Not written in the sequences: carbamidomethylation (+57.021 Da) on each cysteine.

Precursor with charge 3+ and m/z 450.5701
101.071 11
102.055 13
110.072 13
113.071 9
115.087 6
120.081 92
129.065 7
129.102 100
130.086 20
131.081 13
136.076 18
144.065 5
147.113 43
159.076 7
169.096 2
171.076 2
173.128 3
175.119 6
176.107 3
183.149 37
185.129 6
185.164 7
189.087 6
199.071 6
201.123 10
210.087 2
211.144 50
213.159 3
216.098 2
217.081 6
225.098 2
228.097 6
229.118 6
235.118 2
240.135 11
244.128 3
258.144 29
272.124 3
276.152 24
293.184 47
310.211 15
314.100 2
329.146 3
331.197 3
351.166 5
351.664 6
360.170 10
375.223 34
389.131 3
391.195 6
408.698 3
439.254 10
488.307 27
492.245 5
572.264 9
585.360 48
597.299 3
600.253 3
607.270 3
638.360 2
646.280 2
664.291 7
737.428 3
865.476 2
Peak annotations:
| m/z | ion |
|---|---|
| 147.113 | y1 +K |
| 276.152 | y2 +E |
| 375.223 | y3 +V |
| 488.307 | y4 +L |
| 585.360 | y5 +P |
| 293.184 | y5++ |
| 391.195 | b3 +FKD |
| 492.245 | b4 +T |
| 607.270 | b5 +D |
| 664.291 | b6 +G |
| 129.102 | y1-H2O |
| 130.086 | y1-NH3 |
| 258.144 | y2-H2O |
| 646.280 | b6-H2O |
| 131.081 | GT-CO internal |
| 159.076 | GT internal |
| 183.149 | PL-CO internal |
| 185.164 | LV-CO internal |
| 189.087 | DT-CO internal |
| 199.071 | DT-H2O internal |
| 201.123 | VE-CO internal |
| 211.144 | PL internal |
| 213.159 | LV internal |
| 217.081 | DT internal |
| 229.118 | VE internal |
| 244.128 | KD internal |
| 310.211 | PLV internal |
| 389.131 | DTDG internal |
| 439.254 | PLVE internal |
| 102.055 | immonium E |
| 120.081 | immonium F |
Rank 1: FKDTDGTPLVEK (99%)
Mass error: +0.8 ppm | Intensity explained: 80% | Cleavages seen: 9 of 11 | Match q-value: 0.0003 | Protein: 6-phosphogluconate dehydrogenase, decarboxylating (PANT1444_LOCUS8760, A0A7S0EHA0) | Location: 262-273 | Species: Phaeocystis antarctica | Precursor neutral mass: 1348.688 Da

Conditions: Organism(s): Phaeocystis antarctica. The protease used was trypsin. The instrument used was Q Exactive.